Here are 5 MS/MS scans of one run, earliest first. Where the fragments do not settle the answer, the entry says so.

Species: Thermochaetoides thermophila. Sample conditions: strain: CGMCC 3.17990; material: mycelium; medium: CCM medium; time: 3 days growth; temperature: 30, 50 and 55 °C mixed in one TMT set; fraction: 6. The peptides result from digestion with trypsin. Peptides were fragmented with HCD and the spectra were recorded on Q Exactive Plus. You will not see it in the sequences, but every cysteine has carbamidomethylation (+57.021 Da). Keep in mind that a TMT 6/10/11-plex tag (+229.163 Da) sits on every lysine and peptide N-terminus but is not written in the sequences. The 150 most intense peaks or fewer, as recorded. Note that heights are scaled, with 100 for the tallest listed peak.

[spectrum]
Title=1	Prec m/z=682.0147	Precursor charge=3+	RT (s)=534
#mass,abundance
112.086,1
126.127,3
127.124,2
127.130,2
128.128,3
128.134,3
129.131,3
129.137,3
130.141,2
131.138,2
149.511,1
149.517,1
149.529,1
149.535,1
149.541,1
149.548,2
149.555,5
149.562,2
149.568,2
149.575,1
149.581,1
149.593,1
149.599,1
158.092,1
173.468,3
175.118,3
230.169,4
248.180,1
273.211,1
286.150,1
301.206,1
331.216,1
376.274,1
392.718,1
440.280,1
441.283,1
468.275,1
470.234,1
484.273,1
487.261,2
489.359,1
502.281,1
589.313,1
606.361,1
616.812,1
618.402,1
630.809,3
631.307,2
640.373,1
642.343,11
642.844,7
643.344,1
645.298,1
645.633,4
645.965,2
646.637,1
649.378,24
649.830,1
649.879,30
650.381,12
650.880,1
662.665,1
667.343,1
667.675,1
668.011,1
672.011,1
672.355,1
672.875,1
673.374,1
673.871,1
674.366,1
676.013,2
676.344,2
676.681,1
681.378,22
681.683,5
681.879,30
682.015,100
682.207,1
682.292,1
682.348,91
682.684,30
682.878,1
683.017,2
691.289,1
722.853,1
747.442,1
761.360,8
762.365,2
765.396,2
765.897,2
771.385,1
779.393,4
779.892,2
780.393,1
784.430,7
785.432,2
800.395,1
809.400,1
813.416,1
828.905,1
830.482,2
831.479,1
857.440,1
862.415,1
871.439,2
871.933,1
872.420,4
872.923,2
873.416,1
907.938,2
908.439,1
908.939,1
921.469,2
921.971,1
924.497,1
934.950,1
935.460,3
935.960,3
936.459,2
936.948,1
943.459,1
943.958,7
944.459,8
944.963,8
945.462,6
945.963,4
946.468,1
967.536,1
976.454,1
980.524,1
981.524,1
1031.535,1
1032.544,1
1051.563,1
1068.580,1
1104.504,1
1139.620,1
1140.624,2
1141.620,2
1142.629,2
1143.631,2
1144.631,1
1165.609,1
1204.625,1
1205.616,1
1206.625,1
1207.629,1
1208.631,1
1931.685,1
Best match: ASGGSGDTNAGRPSLPSQR
Conf.: 0.99
Calculated mass: 2043.0296 Da; Bond coverage: 14 of 18; Precursor neutral mass: 2043.022 Da; Residues the ladder does not order: G6-D7, A10-G11, P13-S14, P16-S17
Peak annotations: 112.086 -> imm R-NH3, 126.127 -> reporter, 127.124 -> reporter, 127.130 -> reporter, 128.128 -> reporter, 128.134 -> reporter, 129.131 -> reporter, 129.137 -> reporter, 130.141 -> reporter, 131.138 -> reporter, 158.092 -> y1-NH3, 175.118 -> y1, 230.169 -> whole tag, 273.211 -> a1, 286.150 -> y2-NH3, 301.206 -> b1, 392.718 -> y7++, 470.234 -> y4-NH3, 484.273 -> b4-H2O, 487.261 -> y4, 502.281 -> b4, 589.313 -> b5, 630.809 -> b12++, 631.307 -> b12++ M+1, 642.343 -> y12++, 642.844 -> y12++ M+1, 643.344 -> y12++ M+2, 676.013 -> p-H2O+++, 676.344 -> p-H2O+++ M+1, 676.681 -> p-H2O+++ M+2, 682.015 -> p+++, 682.348 -> p+++ M+1, 682.684 -> p+++ M+2, 683.017 -> p+++ M+3, 722.853 -> b14++, 761.360 -> b7, 762.365 -> b7 M+1, 779.393 -> b15++, 779.892 -> b15++ M+1, 780.393 -> b15++ M+2, 784.430 -> y7, 785.432 -> y7 M+1, 800.395 -> y16++, 828.905 -> y17++, 862.415 -> b8, 871.439 -> b17++, 871.933 -> b17++ M+1, 872.420 -> y18++, 872.923 -> y18++ M+1, 935.460 -> b18++, 935.960 -> b18++ M+1, 936.459 -> b18++ M+2, 976.454 -> b9, 980.524 -> y9-NH3, 981.524 -> y9-NH3 M+1, 1051.563 -> y10-NH3, 1068.580 -> y10, 1104.504 -> b11, 1165.609 -> y11-NH3

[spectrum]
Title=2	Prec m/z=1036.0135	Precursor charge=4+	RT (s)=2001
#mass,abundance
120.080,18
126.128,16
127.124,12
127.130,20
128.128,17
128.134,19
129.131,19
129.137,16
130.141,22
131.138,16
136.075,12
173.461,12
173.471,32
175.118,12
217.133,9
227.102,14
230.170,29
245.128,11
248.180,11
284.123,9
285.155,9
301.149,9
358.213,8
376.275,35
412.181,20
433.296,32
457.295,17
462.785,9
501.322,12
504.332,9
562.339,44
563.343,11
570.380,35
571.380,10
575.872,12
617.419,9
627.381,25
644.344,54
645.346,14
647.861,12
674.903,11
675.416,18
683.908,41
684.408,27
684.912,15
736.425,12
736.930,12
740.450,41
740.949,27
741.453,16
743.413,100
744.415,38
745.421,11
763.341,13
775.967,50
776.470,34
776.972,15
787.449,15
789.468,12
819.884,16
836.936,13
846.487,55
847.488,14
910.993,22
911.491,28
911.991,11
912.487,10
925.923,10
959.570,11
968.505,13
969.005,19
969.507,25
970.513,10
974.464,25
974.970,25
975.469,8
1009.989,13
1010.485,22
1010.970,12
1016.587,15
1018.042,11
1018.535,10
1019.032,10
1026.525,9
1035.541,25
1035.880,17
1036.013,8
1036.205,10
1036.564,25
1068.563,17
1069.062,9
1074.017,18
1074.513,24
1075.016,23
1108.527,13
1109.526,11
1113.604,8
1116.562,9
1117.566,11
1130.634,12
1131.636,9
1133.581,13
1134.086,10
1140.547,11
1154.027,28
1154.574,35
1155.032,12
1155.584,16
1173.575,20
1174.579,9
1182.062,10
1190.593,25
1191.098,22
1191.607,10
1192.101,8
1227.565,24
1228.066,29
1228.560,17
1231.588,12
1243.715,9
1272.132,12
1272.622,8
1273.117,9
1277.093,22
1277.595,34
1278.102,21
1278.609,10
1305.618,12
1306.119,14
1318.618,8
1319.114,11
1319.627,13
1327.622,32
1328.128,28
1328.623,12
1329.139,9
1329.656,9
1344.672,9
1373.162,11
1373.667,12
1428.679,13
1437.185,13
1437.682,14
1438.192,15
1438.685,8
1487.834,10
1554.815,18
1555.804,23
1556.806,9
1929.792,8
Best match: GLEDVPEGQIESNYDETVDSFDEMNLKPELLR isolated at M+1
Conf.: 0.95
Calculated mass: 4139.0298 Da; Bond coverage: 15 of 31; Precursor neutral mass: 4140.025 Da (M+1 peak); Residues the ladder does not order: G1-D4, P6-E7, E11-N13, D15-E16, S20-D22, E23-K27, P28-L31
Peak annotations: 120.080 -> imm F, 126.128 -> reporter, 127.124 -> reporter, 127.130 -> reporter, 128.128 -> reporter, 128.134 -> reporter, 129.131 -> reporter, 129.137 -> reporter, 130.141 -> reporter, 131.138 -> reporter, 136.075 -> imm Y, 175.118 -> y1, 230.170 -> whole tag, 284.123 -> int(PEG), 412.181 -> int(PEGQ), 501.322 -> a3, 627.381 -> y5, 644.344 -> b4, 645.346 -> b4 M+1, 736.425 -> y10++, 736.930 -> y10++ M+1, 743.413 -> b5, 744.415 -> b5 M+1, 745.421 -> b5 M+2, 910.993 -> y13++, 911.491 -> y13++ M+1, 911.991 -> y13++ M+2, 912.487 -> y13++ M+3, 968.505 -> y14++, 969.005 -> y14++ M+1, 969.507 -> b7, 970.513 -> b7 M+1, 1018.042 -> y15++, 1026.525 -> b8, 1068.563 -> y16++, 1069.062 -> y16++ M+1, 1154.574 -> b9, 1155.584 -> b9 M+1, 1190.593 -> y18++, 1191.098 -> y18++ M+1, 1191.607 -> y18++ M+2, 1192.101 -> y18++ M+3, 1272.132 -> y19++, 1428.679 -> y22-NH3++, 1437.185 -> y22++, 1437.682 -> y22++ M+1, 1438.192 -> y22++ M+2, 1438.685 -> y22++ M+3

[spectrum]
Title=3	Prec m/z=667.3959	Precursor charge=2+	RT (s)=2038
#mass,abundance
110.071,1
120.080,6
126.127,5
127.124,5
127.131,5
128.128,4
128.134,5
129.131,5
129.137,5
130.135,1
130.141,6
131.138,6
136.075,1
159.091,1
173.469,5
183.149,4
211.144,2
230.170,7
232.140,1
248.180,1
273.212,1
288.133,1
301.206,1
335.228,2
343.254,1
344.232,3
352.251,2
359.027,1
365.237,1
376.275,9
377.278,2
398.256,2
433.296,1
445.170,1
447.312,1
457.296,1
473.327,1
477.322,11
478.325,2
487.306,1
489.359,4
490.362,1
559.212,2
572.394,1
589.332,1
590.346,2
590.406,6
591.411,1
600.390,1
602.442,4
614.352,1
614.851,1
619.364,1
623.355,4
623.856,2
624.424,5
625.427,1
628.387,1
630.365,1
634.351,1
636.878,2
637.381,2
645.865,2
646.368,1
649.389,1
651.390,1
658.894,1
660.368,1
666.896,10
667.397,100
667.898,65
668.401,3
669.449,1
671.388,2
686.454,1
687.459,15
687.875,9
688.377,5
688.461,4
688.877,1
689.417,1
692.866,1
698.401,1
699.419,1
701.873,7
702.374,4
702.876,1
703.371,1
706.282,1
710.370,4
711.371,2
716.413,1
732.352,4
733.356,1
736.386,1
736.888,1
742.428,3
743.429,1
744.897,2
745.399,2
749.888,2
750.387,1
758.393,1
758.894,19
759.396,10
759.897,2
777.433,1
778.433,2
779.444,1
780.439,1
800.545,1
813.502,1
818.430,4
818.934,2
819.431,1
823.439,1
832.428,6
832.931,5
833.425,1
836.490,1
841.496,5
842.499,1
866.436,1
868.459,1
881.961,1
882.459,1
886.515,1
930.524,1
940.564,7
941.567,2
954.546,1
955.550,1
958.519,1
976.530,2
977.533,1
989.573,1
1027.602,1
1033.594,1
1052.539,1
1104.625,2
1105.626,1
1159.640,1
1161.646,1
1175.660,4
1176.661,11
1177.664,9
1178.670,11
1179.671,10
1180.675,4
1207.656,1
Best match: AFFDLLK plus a sodium ion in place of a proton (+21.982 Da), site not determined
Conf.: 0.40
Precursor neutral mass: 1332.777 Da
Peak annotations: 120.080 -> imm F, 126.127 -> reporter, 127.124 -> reporter, 127.131 -> reporter, 128.128 -> reporter, 128.134 -> reporter, 129.131 -> reporter, 129.137 -> reporter, 130.135 -> reporter, 130.141 -> reporter, 131.138 -> reporter, 230.170 -> whole tag, 273.212 -> a1, 301.206 -> b1, 376.275 -> y1, 377.278 -> y1 M+1, 489.359 -> y2, 490.362 -> y2 M+1, 602.442 -> y3, 667.397 -> p++, 667.898 -> p++ M+1, 668.401 -> p++ M+2, 732.352 -> b4, 733.356 -> b4 M+1, 886.515 -> y5, 930.524 -> a6, 958.519 -> b6, 1033.594 -> y6

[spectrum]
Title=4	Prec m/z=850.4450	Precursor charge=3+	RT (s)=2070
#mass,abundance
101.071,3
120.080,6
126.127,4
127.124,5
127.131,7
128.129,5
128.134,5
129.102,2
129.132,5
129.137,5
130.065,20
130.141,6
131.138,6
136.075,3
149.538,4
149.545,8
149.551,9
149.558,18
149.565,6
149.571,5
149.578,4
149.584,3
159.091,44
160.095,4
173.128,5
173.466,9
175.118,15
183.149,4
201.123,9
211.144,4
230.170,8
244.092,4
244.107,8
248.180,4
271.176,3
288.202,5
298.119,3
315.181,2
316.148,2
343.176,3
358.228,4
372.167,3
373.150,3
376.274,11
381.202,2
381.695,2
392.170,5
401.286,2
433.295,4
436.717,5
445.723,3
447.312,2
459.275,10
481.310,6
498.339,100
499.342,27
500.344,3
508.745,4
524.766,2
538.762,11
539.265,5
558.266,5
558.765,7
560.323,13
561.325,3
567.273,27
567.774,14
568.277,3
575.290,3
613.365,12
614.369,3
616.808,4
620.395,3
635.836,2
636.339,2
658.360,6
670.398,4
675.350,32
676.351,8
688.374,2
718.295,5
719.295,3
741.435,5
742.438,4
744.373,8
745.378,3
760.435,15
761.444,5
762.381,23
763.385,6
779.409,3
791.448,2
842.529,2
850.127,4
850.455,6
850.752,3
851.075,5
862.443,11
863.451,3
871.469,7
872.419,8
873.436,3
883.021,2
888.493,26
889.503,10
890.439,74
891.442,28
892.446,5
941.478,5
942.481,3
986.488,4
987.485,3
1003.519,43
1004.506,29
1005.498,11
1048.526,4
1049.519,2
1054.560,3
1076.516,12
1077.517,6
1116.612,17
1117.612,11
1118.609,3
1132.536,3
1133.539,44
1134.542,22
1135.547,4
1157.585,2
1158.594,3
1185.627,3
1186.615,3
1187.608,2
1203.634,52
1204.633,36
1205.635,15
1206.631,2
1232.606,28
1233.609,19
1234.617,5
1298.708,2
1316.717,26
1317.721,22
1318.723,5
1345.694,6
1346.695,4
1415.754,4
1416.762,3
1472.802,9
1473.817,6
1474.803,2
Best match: GATTN(+0.98)SQWGVISLDQFDPILR isolated at M+1
Conf.: 0.90
Calculated mass: 2547.3172 Da; Bond coverage: 19 of 20; Precursor neutral mass: 2548.313 Da (M+1 peak); Residues the ladder does not order: G1-A2
Peak annotations: 101.071 -> imm Q, 120.080 -> imm F, 126.127 -> reporter, 127.124 -> reporter, 127.131 -> reporter, 128.129 -> reporter, 128.134 -> reporter, 129.132 -> reporter, 129.137 -> reporter, 130.141 -> reporter, 131.138 -> reporter, 159.091 -> imm W, 160.095 -> imm W M+1, 173.128 -> int(IS-CO), 175.118 -> y1, 183.149 -> int(PI-CO), 201.123 -> int(IS), 211.144 -> int(PI), 230.170 -> whole tag, 244.092 -> int(DQ), 244.107 -> int(WG), 271.176 -> y2-NH3, 288.202 -> y2, 316.148 -> int(SLD), 343.176 -> int(WGV), 358.228 -> b2, 372.167 -> int(QWG), 401.286 -> y3, 459.275 -> b3, 481.310 -> y4-NH3, 498.339 -> y4, 499.342 -> y4 M+1, 500.344 -> y4 M+2, 560.323 -> b4, 561.325 -> b4 M+1, 613.365 -> y5, 614.369 -> y5 M+1, 675.350 -> b5, 676.351 -> b5 M+1, 744.373 -> b6-H2O, 745.378 -> b6-H2O M+1, 760.435 -> y6, 761.444 -> y6 M+1, 762.381 -> b6, 763.385 -> b6 M+1, 862.443 -> a7, 863.451 -> a7 M+1, 871.469 -> y7-NH3, 888.493 -> y7, 889.503 -> y7 M+1, 890.439 -> b7, 891.442 -> b7 M+1, 892.446 -> b7 M+2, 986.488 -> y8-NH3, 987.485 -> y8-NH3 M+1, 1003.519 -> y8, 1048.526 -> a8, 1076.516 -> b8, 1077.517 -> b8 M+1, 1116.612 -> y9, 1117.612 -> y9 M+1, 1118.609 -> y9 M+2, 1133.539 -> b9, 1134.542 -> b9 M+1, 1135.547 -> b9 M+2, 1185.627 -> y10-H2O, 1186.615 -> y10-NH3, 1187.608 -> y10-NH3 M+1, 1203.634 -> y10, 1204.633 -> y10 M+1, 1205.635 -> y10 M+2, 1206.631 -> y10 M+3, 1232.606 -> b10, 1233.609 -> b10 M+1, 1234.617 -> b10 M+2, 1298.708 -> y11-H2O, 1316.717 -> y11, 1317.721 -> y11 M+1, 1318.723 -> y11 M+2, 1345.694 -> b11, 1346.695 -> b11 M+1, 1472.802 -> y13, 1473.817 -> y13 M+1

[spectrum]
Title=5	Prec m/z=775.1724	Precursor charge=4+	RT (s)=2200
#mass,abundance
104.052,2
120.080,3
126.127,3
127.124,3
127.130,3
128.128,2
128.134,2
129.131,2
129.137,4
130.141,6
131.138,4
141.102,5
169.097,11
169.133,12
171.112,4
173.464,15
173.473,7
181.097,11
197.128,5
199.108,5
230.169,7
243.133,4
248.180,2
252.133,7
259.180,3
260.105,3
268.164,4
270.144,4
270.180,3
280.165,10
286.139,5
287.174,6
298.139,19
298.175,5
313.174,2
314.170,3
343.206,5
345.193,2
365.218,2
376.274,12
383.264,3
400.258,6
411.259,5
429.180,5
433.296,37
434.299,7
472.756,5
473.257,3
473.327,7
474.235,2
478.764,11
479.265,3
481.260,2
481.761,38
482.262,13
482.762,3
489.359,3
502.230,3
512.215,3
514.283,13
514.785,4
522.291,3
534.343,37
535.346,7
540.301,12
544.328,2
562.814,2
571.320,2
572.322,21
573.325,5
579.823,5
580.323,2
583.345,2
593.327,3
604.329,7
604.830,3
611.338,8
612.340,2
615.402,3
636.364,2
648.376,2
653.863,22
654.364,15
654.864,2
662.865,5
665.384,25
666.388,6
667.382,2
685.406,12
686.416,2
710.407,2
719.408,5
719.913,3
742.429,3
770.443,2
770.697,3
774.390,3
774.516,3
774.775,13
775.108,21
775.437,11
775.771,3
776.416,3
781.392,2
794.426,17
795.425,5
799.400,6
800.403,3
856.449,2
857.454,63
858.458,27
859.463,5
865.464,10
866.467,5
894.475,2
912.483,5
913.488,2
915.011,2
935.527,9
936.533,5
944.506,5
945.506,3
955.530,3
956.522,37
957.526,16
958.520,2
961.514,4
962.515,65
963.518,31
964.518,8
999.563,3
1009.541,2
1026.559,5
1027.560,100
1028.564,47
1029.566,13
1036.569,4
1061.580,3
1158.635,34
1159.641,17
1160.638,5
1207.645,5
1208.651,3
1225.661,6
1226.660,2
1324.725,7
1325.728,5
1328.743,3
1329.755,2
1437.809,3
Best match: EGGVLGDVAPTVLEAMGLPVPAEMTGK isolated at M+1
Conf.: 0.99
Calculated mass: 3095.6652 Da; Bond coverage: 20 of 26; Precursor neutral mass: 3096.660 Da (M+1 peak); Residues the ladder does not order: E1-V4, P10-T11, E14-M16
Peak annotations: 104.052 -> imm M, 126.127 -> reporter, 127.124 -> reporter, 127.130 -> reporter, 128.128 -> reporter, 128.134 -> reporter, 129.131 -> reporter, 129.137 -> reporter, 130.141 -> reporter, 131.138 -> reporter, 141.102 -> int(AP-CO), 169.097 -> int(AP), 169.133 -> int(PV-CO), 171.112 -> int(LG), 181.097 -> int(PT-H2O), 197.128 -> int(PV), 199.108 -> int(PT), 230.169 -> whole tag, 243.133 -> int(LE), 252.133 -> int(APT-H2O), 260.105 -> int(AMG), 268.164 -> int(VAP), 270.144 -> int(APT), 270.180 -> int(GVL), 280.165 -> int(PTV-H2O), 286.139 -> int(LGD), 298.139 -> int(PAE), 298.175 -> int(PTV), 314.170 -> int(LEA), 365.218 -> int(PVPA), 376.274 -> y1, 411.259 -> int(PTVL), 429.180 -> int(PAEM), 433.296 -> y2, 434.299 -> y2 M+1, 472.756 -> y7-H2O++, 473.257 -> y7-H2O++ M+1, 481.761 -> y7++, 482.262 -> y7++ M+1, 482.762 -> y7++ M+2, 522.291 -> y8-H2O++, 534.343 -> y3, 535.346 -> y3 M+1, 540.301 -> int(PTVLE), 544.328 -> a4, 572.322 -> b4, 573.325 -> b4 M+1, 579.823 -> y9++, 580.323 -> y9++ M+1, 611.338 -> int(PTVLEA), 612.340 -> int(PTVLEA) M+1, 636.364 -> y10++, 665.384 -> y4, 666.388 -> y4 M+1, 685.406 -> b5, 686.416 -> b5 M+1, 742.429 -> b6, 794.426 -> y5, 795.425 -> y5 M+1, 857.454 -> b7, 858.458 -> b7 M+1, 859.463 -> b7 M+2, 865.464 -> y6, 866.467 -> y6 M+1, 944.506 -> y7-H2O, 945.506 -> y7-H2O M+1, 956.522 -> b8, 957.526 -> b8 M+1, 962.515 -> y7, 963.518 -> y7 M+1, 964.518 -> y7 M+2, 999.563 -> a9, 1009.541 -> b9-H2O, 1026.559 -> y18-H2O++, 1027.560 -> b9, 1028.564 -> b9 M+1, 1029.566 -> b9 M+2, 1061.580 -> y8, 1158.635 -> y9, 1159.641 -> y9 M+1, 1160.638 -> y9 M+2, 1207.645 -> b11-H2O, 1208.651 -> b11-H2O M+1, 1225.661 -> b11, 1226.660 -> b11 M+1, 1324.725 -> b12, 1325.728 -> b12 M+1, 1328.743 -> y11, 1329.755 -> y11 M+1, 1437.809 -> b13